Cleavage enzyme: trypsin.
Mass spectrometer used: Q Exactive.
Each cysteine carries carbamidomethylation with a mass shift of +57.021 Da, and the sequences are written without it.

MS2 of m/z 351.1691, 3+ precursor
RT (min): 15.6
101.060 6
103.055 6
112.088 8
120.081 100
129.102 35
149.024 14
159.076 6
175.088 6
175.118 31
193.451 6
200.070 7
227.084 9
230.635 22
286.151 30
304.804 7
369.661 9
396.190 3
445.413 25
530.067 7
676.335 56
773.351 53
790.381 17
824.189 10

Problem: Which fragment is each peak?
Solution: 175.118: y1 +R, 230.635: y3(2+) +RE, 676.335: y5 +SE, 790.381: y6 +N, 286.151: y2-18, 773.351: y6-17, 112.088: imm R-17, 120.081: imm F

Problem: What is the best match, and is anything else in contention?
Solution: NFNSERER (0.95)